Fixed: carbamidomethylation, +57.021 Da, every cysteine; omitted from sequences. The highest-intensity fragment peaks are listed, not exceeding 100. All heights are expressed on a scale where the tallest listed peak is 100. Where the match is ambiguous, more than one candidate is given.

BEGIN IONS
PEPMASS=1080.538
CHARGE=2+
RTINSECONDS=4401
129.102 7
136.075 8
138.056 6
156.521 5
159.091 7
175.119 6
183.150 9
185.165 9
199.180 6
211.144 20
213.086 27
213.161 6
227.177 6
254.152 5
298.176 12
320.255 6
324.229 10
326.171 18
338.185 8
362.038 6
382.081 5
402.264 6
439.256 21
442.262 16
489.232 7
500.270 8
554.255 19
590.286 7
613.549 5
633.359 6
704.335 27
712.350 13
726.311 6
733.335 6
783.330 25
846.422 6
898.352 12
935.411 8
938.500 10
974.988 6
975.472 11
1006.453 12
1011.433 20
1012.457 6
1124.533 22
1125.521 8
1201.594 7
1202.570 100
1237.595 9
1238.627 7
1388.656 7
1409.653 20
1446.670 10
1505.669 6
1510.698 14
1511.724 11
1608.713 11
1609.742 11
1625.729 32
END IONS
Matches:
1) LLPDIYGWPVATEN[+0.9840]WEQK [50%]
2) anything else [50%]
Peak identities: 590.286 y4, 935.411 y7 +TEN[+0.9840], 1006.453 y8 +A, 1202.570 y10 +PV, 1388.656 y11 +W, 1608.713 y13 +YG, 227.177 b2 +LL, 324.229 b3 +P, 439.256 b4 +D, 129.102 y1-H2O, 199.180 a2, 326.171 int LPD, 489.232 int PDIY, 136.075 Imm-Y, 159.091 Imm-W

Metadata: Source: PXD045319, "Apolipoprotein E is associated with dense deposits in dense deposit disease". The sample analysed here came from Homo sapiens. Proteolysis was carried out with trypsin.